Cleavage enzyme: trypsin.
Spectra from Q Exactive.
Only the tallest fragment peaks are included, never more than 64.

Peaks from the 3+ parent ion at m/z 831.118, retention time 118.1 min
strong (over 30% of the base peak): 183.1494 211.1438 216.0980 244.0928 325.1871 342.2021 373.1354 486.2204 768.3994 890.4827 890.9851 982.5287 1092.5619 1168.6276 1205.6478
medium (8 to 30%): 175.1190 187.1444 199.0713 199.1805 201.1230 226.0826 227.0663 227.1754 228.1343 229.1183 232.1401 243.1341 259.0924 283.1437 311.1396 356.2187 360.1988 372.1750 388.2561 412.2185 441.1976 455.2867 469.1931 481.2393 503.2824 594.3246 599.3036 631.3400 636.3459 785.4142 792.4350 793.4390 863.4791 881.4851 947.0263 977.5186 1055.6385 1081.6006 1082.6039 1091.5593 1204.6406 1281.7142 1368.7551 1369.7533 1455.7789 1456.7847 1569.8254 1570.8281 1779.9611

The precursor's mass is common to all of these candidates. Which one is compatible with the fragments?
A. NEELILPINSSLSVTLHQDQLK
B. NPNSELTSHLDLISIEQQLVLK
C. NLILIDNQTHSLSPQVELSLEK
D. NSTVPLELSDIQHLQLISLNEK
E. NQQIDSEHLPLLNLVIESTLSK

Final answer: A, NEELILPINSSLSVTLHQDQLK.

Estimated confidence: 99%
Interpreted peaks:
int. LP-CO	183.1494
int. LI-CO	199.1805
int. SL	201.1230
int. LP	211.1438
a2	216.0980
b2-H2O	226.0826
b2-NH3	227.0663
int. LI	227.1754
int. IN	228.1343
int. EL	243.1341
b2	244.0928
int. EE	259.0924
int. PIN	325.1871
int. ELI	356.2187
int. EEL	372.1750
b3	373.1354
y3	388.2561
int. PINS	412.2185
b4-NH3	469.1931
b4	486.2204
y4	503.2824
b5	599.3036
y5	631.3400
y6	768.3994
y14++	785.4142
y7-H2O	863.4791
y7	881.4851
y16++	890.4827
y16++ M+1	890.9851
y17++	947.0263
y8	982.5287
y9	1081.6006
y9 M+1	1082.6039
y10	1168.6276
y11	1281.7142
y12	1368.7551
y12 M+1	1369.7533
y13	1455.7789
y13 M+1	1456.7847
y14	1569.8254
y14 M+1	1570.8281
y16	1779.9611